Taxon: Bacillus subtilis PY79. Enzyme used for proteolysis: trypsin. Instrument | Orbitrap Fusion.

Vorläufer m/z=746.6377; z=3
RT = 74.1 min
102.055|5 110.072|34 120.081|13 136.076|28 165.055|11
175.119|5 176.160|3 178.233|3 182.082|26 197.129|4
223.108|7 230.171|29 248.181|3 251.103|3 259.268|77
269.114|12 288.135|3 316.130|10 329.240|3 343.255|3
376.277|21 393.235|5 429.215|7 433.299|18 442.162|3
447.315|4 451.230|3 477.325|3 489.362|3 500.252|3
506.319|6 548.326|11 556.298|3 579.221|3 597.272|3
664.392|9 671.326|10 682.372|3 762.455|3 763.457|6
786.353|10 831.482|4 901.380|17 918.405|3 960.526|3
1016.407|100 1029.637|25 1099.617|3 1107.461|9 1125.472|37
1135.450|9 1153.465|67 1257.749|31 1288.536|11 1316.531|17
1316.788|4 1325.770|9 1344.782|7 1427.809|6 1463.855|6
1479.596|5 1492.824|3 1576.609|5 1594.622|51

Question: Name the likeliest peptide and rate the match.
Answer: (+229.16)-YYDDDDHYYDFVESY
Estimated probability: 0.99

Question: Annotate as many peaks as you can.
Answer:
mz,ion
1016.407,b6
1153.465,b7
1594.622,b10
1125.472,a7
110.072,Imm-H
230.171,cleaved tag
136.076,Imm-Y
182.082,y1
901.380,b5
1316.531,b8
120.081,Imm-F
269.114,y2
1288.536,a8
786.353,b4
671.326,b3
1135.450,b7-H2O
1576.609,b10-H2O
1479.596,b9
393.235,b1
102.055,Imm-E
251.103,y2-H2O
442.162,int. YYD
556.298,b2
579.221,int. DHYY